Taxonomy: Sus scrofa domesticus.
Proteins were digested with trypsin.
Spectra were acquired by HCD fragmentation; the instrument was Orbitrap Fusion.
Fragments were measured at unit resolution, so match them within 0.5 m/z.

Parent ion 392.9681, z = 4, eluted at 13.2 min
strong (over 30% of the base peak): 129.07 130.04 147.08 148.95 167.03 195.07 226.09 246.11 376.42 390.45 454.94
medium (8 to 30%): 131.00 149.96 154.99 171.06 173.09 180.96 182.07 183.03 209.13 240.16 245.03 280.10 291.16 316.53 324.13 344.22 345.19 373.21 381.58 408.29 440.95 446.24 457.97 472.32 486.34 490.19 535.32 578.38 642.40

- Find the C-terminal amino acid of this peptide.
  Lysine (K)

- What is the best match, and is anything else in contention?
  KPM[+15.9949]VLGHEASGTVVK
Reliability: 0.99

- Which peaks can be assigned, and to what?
  y1 +K: 147.08
y2 +V: 246.11
y3 +V: 345.19
y3^2: 173.09
y4 +T: 446.24
b2 +KP: 226.09
b3 +M[+15.9949]: 373.21
b4 +V: 472.32
b6 +LG: 642.40
b7^2 +H: 390.45
b8^2 +E: 454.94
b9^2 +A: 490.19
y1-H2O: 129.07
b2-NH3: 209.13